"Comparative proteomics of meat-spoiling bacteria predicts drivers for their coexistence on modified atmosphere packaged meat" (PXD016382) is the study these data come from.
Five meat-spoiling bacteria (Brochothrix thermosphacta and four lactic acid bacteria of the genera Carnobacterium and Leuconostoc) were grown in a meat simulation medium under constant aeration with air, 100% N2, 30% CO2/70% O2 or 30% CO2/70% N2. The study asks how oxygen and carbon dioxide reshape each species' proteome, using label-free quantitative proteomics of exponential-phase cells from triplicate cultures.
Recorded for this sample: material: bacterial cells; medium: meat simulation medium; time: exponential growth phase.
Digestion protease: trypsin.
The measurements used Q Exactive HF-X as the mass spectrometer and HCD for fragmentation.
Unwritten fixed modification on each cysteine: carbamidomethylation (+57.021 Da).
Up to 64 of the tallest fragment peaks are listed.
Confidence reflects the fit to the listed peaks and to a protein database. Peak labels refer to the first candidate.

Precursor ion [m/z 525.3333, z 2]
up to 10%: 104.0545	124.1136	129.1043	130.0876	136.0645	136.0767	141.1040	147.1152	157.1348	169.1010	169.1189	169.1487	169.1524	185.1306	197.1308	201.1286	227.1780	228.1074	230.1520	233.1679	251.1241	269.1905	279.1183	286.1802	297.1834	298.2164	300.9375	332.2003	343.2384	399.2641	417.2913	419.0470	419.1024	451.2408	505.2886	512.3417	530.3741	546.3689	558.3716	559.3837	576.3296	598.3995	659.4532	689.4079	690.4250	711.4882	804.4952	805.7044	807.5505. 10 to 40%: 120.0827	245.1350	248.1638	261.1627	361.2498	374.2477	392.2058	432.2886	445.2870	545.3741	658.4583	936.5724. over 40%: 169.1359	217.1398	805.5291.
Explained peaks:
104.0545 → imm. M
120.0827 → imm. F
129.1043 → y(1)-H2O
130.0876 → y(1)-NH3
147.1152 → y(1)
157.1348 → internal LA-CO
185.1306 → internal LA
217.1398 → a(2)
227.1780 → internal LL
230.1520 → y(2)-H2O
233.1679 → internal FL-CO
245.1350 → b(2)
248.1638 → y(2)
251.1241 → internal MF-CO
261.1627 → internal FL
279.1183 → internal MF
286.1802 → internal AIT
298.2164 → internal LLA
343.2384 → y(3)-H2O
361.2498 → y(3)
374.2477 → internal FLL
392.2058 → b(3)
399.2641 → internal LAIT
432.2886 → y(4)
445.2870 → internal FLLA
505.2886 → b(4)
545.3741 → y(5)
658.4583 → y(6)
805.5291 → y(7)
936.5724 → y(8)
Peptide call: LMFLLAITK
Confidence: almost certain
Other candidates: n/a
Formula: C51H88N10O11S
Calculated monoisotopic mass: 1048.6355 Da
Explained intensity: 70%
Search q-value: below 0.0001
Protein's organism: Carnobacterium divergens
Neutral mass: 1048.652 Da